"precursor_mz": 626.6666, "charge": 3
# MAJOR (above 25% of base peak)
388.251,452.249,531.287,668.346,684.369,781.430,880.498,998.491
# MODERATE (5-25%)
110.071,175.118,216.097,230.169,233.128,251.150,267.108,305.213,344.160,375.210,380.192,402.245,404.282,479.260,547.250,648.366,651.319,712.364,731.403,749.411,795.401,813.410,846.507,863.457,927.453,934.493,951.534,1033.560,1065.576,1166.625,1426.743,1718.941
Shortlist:
1) (+304.21)-M(+15.99)PYTNAVIHEVQR (confidence 0.99)
Modified residues: a TMTpro tag on the N-terminus and oxidation on M1; Monoisotopic mass: 1876.9790 Da; Mass error: -0.6 ppm; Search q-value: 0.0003; Neutral mass: 1876.978 Da; Residues whose order the peaks leave open: P2-Y3, V11-Q12
Assigned peaks: [(110.071, "imm(H)"), (175.118, "y1"), (216.097, "internal TN"), (251.150, "internal IH"), (267.108, "internal HE"), (305.213, "tag ion"), (380.192, "internal IHE"), (402.245, "y3"), (452.249, "b1"), (479.260, "internal VIHE"), (531.287, "y4"), (547.250, "internal PYTNA"), (648.366, "b3-CH4SO"), (651.319, "y5-NH3"), (668.346, "y5"), (684.369, "a3"), (712.364, "b3"), (749.411, "b4-CH4SO"), (781.430, "y6"), (795.401, "b4-H2O"), (813.410, "b4"), (863.457, "b5-CH4SO"), (880.498, "y7"), (927.453, "b5"), (934.493, "b6-CH4SO"), (951.534, "y8"), (998.491, "b6"), (1033.560, "b7-CH4SO"), (1065.576, "y9"), (1166.625, "y10"), (1426.743, "y12")]

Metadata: Taxon: Mus musculus. Experimental condition: strain: C57BL/6J; genotype: wild type; mixed in run: ages 6, 15, 24 and 30 months. The peptides result from digestion with trypsin. Measurements were performed with Orbitrap Fusion Lumos as the instrument.